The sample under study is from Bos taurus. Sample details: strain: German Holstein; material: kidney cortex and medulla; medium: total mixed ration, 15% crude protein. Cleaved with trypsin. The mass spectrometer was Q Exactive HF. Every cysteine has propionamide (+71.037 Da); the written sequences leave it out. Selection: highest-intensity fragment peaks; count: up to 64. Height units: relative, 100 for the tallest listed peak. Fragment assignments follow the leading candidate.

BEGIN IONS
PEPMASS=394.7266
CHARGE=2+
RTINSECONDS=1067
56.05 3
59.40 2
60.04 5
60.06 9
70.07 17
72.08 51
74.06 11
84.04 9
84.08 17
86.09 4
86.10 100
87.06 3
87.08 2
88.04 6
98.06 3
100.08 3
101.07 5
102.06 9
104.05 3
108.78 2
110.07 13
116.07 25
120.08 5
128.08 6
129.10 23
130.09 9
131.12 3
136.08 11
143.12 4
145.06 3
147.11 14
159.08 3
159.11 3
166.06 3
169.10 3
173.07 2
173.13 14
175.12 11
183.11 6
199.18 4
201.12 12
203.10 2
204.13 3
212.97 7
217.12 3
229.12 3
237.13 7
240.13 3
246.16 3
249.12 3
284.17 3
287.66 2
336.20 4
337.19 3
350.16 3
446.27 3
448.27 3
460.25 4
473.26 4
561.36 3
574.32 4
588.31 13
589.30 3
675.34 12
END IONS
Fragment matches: y1 at 116.07 | y2 at 217.12 | b2 at 237.13 | b3 at 336.20 | b4 at 473.26 | b6++ at 337.19 | y1-H2O at 98.06 | P immonium at 70.07 | V immonium at 72.08 | T immonium at 74.06 | H immonium at 110.07
Call: VHVHVTP (90%)
Mods: none
Precursor error: +5.8 ppm
Cleavages seen: 5 of 6